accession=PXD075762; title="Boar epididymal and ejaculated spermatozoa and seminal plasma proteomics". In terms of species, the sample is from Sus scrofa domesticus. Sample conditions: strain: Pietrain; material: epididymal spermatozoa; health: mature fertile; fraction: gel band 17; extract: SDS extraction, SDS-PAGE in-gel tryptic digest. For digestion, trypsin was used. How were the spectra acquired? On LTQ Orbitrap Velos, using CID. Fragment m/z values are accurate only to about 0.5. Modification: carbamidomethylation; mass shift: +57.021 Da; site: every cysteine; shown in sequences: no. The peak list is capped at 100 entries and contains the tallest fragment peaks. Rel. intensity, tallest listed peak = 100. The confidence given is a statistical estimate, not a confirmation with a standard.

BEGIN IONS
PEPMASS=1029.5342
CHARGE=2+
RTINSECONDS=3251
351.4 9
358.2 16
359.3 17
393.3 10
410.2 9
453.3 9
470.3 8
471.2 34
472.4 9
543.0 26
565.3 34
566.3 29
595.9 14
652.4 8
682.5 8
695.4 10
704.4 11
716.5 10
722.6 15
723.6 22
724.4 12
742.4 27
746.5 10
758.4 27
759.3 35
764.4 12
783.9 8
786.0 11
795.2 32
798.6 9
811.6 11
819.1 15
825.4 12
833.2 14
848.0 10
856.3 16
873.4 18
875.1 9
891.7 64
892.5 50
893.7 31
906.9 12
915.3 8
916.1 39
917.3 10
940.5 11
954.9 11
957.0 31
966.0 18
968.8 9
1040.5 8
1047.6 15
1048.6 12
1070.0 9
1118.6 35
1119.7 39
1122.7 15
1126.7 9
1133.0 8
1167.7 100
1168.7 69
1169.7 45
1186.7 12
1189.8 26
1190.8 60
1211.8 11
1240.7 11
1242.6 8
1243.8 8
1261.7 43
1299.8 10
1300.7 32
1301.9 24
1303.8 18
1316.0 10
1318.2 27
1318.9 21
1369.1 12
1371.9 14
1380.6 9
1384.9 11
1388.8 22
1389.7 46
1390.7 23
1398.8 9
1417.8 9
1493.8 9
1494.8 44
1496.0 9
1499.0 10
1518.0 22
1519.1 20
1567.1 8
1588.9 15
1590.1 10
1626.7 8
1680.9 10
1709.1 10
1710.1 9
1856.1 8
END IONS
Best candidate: [+42.0106]-ADEIAKAQAARPGGDTIFGK
Confidence: 0.99
Alternative assignments: none in contention
Mods: acetylation on the N-terminus
Formula: C89H144N26O30
Theoretical neutral mass: 2057.0542 Da
Bonds covered: 10 of 19
Measured neutral mass: 2057.054 Da
Residues whose order the peaks leave open: A1-E3, A7-Q8, P12-D15, T16-I17, F18-K20
Fragment ions: 351.4 -> y3, 565.3 -> y5, 891.7 -> y9, 1047.6 -> y10, 1118.6 -> y11, 1189.8 -> y12, 1388.8 -> y14, 759.3 -> y15^2, 358.2 -> b3, 471.2 -> b4, 940.5 -> b9, 1167.7 -> b11, 1493.8 -> b15, 453.3 -> b4-H2O, 652.4 -> b6-H2O, 1303.8 -> b13-H2O, 472.4 -> b4 isotope, 1048.6 -> y10 isotope, 1168.7 -> b11 isotope